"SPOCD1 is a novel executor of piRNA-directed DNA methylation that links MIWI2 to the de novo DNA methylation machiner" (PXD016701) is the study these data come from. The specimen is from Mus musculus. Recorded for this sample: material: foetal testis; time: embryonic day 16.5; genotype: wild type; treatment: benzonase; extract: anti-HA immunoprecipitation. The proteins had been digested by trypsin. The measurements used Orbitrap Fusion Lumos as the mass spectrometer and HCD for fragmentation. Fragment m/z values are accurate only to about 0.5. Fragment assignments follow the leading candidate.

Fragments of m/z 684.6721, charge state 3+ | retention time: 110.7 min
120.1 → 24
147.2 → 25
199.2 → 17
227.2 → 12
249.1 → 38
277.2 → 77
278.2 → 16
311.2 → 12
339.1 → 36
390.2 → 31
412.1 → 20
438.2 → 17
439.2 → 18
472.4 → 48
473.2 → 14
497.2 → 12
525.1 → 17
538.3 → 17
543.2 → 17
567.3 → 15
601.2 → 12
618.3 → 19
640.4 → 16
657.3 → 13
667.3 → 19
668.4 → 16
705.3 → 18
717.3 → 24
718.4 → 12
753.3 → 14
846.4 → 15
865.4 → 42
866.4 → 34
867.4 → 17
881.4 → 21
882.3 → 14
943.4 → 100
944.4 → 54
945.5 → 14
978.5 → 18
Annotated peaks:
mz,ion
412.1,b5-H2O
472.4,y7²⁺
525.1,b6-H2O
543.2,b6
640.4,b7
717.3,y5
718.4,y5 13C
753.3,b8
846.4,y6
881.4,b9
882.3,b9 13C
943.4,y7
944.4,y7 13C
Peptide: EGEGGLPLQVEPEWRNEL
Chance of being right: 90%
Elemental formula: C90H138N24O31
Theoretical neutral mass: 2050.9960 Da
Precursor mass error: -0.7 ppm
Cleavages seen: 7 of 17
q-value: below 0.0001
Species: Mus musculus
Measured neutral mass: 2050.994 Da